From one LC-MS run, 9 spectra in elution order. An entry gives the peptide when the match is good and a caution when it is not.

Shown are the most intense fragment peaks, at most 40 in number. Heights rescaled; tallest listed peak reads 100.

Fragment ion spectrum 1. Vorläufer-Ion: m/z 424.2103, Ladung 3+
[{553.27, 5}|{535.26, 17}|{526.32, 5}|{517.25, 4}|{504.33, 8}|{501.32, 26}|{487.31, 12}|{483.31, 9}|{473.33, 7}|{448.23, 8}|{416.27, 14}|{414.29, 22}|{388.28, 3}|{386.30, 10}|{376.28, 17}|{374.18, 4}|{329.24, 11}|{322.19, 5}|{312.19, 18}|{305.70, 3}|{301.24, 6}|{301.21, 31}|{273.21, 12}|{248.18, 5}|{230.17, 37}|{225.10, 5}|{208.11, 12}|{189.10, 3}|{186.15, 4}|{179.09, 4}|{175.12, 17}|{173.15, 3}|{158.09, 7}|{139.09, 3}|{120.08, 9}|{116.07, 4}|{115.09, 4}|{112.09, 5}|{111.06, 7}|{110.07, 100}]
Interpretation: [TMT6plex]-AISHSGS[Phospho]FR
Match probability: 0.80
Not ruled out: [TMT6plex]-AISHS[Phospho]GSFR [0.15]
The peaks do not settle the modification site.
Matched peaks for the leading candidate: {"immonium H": 110.07, "immonium R-NH3": 112.09, "immonium F": 120.08, "y1-NH3": 158.09, "y1": 175.12, "int(SH)": 225.10, "cleaved tag": 230.17, "a1": 273.21, "b1": 301.21, "y2": 322.19, "a2": 386.30, "b2": 414.29, "y4-H3PO4": 448.23, "a3": 473.33, "b3-H2O": 483.31, "b3": 501.32, "y5-H3PO4": 535.26}

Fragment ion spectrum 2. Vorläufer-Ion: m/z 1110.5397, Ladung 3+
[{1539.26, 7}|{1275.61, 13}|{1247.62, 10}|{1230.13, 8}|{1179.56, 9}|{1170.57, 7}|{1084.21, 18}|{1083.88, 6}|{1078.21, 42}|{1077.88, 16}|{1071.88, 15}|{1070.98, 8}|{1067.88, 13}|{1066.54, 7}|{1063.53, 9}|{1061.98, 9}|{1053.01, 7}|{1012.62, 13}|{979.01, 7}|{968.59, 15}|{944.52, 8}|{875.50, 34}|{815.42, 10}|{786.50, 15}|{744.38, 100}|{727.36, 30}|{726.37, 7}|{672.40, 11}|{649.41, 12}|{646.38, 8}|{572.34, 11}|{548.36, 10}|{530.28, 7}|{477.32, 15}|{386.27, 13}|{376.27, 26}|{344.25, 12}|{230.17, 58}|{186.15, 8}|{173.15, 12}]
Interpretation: [TMT6plex]-RGEGDAPFSEPGTTSTQRPSS[Phospho]PETATK[TMT6plex]
Match probability: 0.70
Not ruled out: [TMT6plex]-RGEGDAPFSEPGTTSTQRPS[Phospho]SPETATK[TMT6plex] [0.05]; something else [0.25]
The peaks do not settle the modification site.
Matched peaks for the leading candidate: {"cleaved tag": 230.17, "y1": 376.27, "b1": 386.27, "y2": 477.32, "b8 2+": 530.28, "y3": 548.36, "b3": 572.34, "y4": 649.41, "b5-H2O": 726.37, "b5-NH3": 727.36, "b5": 744.38, "b6": 815.42, "y6": 875.50, "y7-H3PO4": 944.52, "y17-H3PO4 2+": 979.01, "prec-H3PO4 3+": 1077.88, "prec-H3PO4 3+ 13C": 1078.21, "a10": 1247.62, "b10": 1275.61}

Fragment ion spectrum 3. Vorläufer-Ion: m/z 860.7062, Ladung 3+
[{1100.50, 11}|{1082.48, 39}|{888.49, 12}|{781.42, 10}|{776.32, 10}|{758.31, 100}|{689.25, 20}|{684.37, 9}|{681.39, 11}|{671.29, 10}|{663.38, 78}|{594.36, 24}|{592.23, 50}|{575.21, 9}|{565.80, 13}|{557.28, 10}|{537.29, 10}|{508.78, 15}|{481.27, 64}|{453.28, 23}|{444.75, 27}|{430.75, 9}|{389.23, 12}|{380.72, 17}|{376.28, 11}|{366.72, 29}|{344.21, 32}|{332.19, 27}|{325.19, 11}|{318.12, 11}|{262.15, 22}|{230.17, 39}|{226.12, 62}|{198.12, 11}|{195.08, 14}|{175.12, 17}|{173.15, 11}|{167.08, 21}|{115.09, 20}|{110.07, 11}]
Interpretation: [TMT6plex]-NHLS[Phospho]PQQGGATPQVPS[Phospho]PC[Carbamidomethyl]C[Carbamidomethyl]R
Match probability: 0.90
Not ruled out: [TMT6plex]-NHLS[Phospho]PQQGGAT[Phospho]PQVPSPC[Carbamidomethyl]C[Carbamidomethyl]R [0.05]
The peaks do not settle the modification site.
Formula: C97[13C]4H165N32[15N]O38P2S2
Matched peaks for the leading candidate: {"immonium H": 110.07, "y1": 175.12, "int(PQ-CO)": 198.12, "int(PQ)": 226.12, "cleaved tag": 230.17, "y2-NH3": 318.12, "int(PQV)": 325.19, "b4-H3PO4 2+": 332.19, "b1": 344.21, "b5-H3PO4 2+": 380.72, "b6-H3PO4 2+": 444.75, "a2": 453.28, "b2": 481.27, "b7-H3PO4 2+": 508.78, "b8-H3PO4 2+": 537.29, "b9-H3PO4 2+": 565.80, "y4-NH3": 575.21, "y4": 592.23, "b3": 594.36, "b4-H3PO4": 663.38, "y6-H3PO4": 758.31, "b6-H3PO4": 888.49, "y9-H3PO4": 1082.48}

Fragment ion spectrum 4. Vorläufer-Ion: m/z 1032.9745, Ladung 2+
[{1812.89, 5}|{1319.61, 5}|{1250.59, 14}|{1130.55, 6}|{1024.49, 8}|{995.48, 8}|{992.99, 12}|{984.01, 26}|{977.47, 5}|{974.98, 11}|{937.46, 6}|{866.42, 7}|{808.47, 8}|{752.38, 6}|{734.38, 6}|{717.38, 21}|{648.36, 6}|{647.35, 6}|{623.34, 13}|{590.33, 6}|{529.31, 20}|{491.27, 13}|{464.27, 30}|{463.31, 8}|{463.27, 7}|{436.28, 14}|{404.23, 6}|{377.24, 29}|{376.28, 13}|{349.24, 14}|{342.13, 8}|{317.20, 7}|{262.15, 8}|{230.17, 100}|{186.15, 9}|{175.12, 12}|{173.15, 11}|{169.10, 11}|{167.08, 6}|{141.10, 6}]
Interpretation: [TMT6plex]-FSPSS[Phospho]PESANEC[Carbamidomethyl]SK[TMT6plex]
Match probability: 0.99
Not ruled out: nothing close
Formula: C78[13C]8H136N19[15N]2O33PS
Matched peaks: {"cleaved tag": 230.17, "a1": 349.24, "y1": 376.28, "b1": 377.24, "a2": 436.28, "y2": 463.31, "b2": 464.27, "y3": 623.34, "b4": 648.36, "b5-H3PO4": 717.38, "y4": 752.38, "y5": 866.42, "y6": 937.46, "y7": 1024.49, "y9": 1250.59, "y10-H3PO4": 1319.61}

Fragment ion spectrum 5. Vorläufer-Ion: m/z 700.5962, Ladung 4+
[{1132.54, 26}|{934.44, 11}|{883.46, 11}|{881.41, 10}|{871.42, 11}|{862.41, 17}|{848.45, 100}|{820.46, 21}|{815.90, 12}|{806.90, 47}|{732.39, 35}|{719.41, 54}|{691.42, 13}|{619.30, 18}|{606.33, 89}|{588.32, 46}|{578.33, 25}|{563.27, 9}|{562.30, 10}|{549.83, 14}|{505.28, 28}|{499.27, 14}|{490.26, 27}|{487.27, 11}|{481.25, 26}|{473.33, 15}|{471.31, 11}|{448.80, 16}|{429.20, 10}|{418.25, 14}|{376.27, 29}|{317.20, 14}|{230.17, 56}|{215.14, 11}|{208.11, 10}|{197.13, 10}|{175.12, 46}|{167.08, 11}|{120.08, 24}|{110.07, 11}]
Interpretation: [TMT6plex]-STSTLEIQPSRAS[Phospho]PTSDIESVER
Match probability: 0.75
Not ruled out: [TMT6plex]-STSTLEIQPS[Phospho]RASPTSDIESVER [0.20]
The peaks do not settle the modification site.
Matched peaks for the leading candidate: {"y1": 175.12, "int(TL-H2O)": 197.13, "int(TL)": 215.14, "cleaved tag": 230.17, "b1": 317.20, "b2": 418.25, "b3-H2O": 487.27, "y4": 490.26, "b3": 505.28, "a4": 578.33, "b4-H2O": 588.32, "b4": 606.33, "y5": 619.30, "a5": 691.42, "b5": 719.41, "y6": 732.39, "y15-H3PO4 2+": 806.90, "a6": 820.46, "b6": 848.45, "y8": 934.44, "y10": 1132.54}

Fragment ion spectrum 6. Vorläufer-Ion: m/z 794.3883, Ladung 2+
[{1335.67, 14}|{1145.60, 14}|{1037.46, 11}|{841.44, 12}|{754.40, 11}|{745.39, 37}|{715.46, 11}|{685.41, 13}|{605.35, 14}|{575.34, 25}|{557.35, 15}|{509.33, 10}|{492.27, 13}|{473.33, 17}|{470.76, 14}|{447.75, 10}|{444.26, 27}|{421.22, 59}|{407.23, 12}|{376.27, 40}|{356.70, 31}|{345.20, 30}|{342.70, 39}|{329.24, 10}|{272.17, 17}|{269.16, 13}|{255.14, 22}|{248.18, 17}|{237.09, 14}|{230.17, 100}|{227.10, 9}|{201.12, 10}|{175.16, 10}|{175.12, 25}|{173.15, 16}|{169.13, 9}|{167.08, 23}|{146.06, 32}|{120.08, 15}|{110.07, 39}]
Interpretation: [TMT6plex]-DFLTS[Phospho]ENSLPR
Match probability: 0.45
Not ruled out: [TMT6plex]-DFLT[Phospho]SENSLPR [0.35]; [TMT6plex]-DFLTSENS[Phospho]LPR [0.15]
The peaks do not settle the modification site.
Matched peaks for the leading candidate: {"immonium F": 120.08, "y1": 175.12, "cleaved tag": 230.17, "y2-NH3": 255.14, "y2": 272.17, "b1": 345.20, "b2": 492.27, "b3": 605.35, "prec-H3PO4 2+": 745.39, "y10-H3PO4": 1145.60}

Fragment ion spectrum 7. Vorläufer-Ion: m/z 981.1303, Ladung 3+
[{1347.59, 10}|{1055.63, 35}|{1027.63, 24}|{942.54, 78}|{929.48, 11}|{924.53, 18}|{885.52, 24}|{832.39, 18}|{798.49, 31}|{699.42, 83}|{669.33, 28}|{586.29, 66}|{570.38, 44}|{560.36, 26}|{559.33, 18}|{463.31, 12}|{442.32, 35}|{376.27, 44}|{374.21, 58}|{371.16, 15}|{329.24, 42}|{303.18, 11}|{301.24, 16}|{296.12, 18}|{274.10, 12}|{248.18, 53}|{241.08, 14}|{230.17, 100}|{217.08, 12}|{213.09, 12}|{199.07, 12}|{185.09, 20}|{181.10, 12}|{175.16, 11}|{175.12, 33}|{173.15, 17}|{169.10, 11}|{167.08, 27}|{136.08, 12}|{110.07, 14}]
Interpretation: [TMT6plex]-VIQEVSGLPSEGASEGNQYT[Phospho]PDAQR
Match probability: 0.99
Not ruled out: nothing close
Formula: C118[13C]4H195N33[15N]O48P
Matched peaks: {"immonium Y": 136.08, "int(PS-H2O)": 167.08, "y1": 175.12, "int(PS)": 185.09, "int(SE-H2O)": 199.07, "int(PD)": 213.09, "int(SE)": 217.08, "cleaved tag": 230.17, "int(SEG)": 274.10, "a1": 301.24, "y2": 303.18, "b1": 329.24, "int(PSEG)": 371.16, "y3": 374.21, "b2": 442.32, "b3": 570.38, "y5": 586.29, "y6-H3PO4": 669.33, "b4": 699.42, "b5": 798.49, "y7-H3PO4": 832.39, "b6": 885.52, "b7-H2O": 924.53, "b7": 942.54, "a8": 1027.63, "b8": 1055.63, "y12-H3PO4": 1347.59}

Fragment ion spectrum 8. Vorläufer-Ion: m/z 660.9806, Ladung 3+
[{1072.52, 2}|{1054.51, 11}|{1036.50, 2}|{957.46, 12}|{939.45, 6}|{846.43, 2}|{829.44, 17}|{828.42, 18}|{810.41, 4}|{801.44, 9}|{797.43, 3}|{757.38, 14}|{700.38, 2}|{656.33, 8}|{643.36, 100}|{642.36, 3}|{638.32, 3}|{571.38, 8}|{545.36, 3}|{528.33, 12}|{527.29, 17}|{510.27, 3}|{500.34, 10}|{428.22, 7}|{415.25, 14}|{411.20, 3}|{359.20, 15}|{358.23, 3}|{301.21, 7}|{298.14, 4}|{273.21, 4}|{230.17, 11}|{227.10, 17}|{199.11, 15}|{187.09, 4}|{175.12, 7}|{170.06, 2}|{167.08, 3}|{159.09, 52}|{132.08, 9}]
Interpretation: [TMT6plex]-AGGLDWPEATEVS[Phospho]PSR
Match probability: 0.98
Not ruled out: nothing close
Formula: C80[13C]4H131N21[15N]O31P
Matched peaks: {"immonium W": 159.09, "y1": 175.12, "int(PE-CO)": 199.11, "int(PE)": 227.10, "cleaved tag": 230.17, "a1": 273.21, "int(PEA)": 298.14, "b1": 301.21, "b2": 358.23, "y3": 359.20, "b3": 415.25, "y4-H3PO4": 428.22, "a4": 500.34, "y5-H3PO4": 527.29, "b4": 528.33, "b5": 643.36, "y6-H3PO4": 656.33, "y7-H3PO4": 757.38, "a6": 801.44, "y8-H3PO4": 828.42, "b6": 829.44, "y9-H3PO4": 957.46, "y10-H3PO4": 1054.51}

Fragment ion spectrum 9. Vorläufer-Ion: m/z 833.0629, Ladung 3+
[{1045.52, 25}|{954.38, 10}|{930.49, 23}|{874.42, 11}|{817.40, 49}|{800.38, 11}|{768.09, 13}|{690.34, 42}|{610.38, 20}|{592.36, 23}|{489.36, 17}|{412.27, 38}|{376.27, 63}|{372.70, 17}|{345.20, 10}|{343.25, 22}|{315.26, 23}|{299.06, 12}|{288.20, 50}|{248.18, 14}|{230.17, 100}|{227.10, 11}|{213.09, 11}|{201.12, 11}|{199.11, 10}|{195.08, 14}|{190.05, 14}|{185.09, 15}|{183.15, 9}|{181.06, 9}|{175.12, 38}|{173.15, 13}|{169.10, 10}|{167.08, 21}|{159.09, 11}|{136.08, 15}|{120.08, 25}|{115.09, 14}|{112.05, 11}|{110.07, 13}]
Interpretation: [TMT6plex]-LS[Phospho]PTPSM[Oxidation]QDGLDLPSETDLR
Match probability: 0.90
Not ruled out: nothing close
Formula: C99[13C]4H171N25[15N]O41PS
Matched peaks: {"int(PS-H2O)": 167.08, "y1": 175.12, "int(PS)": 185.09, "int(PT)": 199.11, "cleaved tag": 230.17, "y2": 288.20, "a1": 315.26, "b1": 343.25, "b2-H3PO4": 412.27, "b4-H3PO4": 610.38, "b4-H2O": 690.34, "y7-NH3": 800.38, "y7": 817.40, "y8": 930.49, "y9": 1045.52}

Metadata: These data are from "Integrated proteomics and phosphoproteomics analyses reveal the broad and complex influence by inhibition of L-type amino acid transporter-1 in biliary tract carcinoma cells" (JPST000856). The sample originates from Homo sapiens. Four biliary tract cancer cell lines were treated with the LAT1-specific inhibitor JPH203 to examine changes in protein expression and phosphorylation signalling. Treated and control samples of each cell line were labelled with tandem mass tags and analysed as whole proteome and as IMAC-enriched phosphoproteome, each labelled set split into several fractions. Recorded for this sample: strain: HuCCT1; material: biliary tract cancer cells; extract: IMAC phosphopeptide enrichment. Digestion protease: trypsin. Spectra from Q Exactive.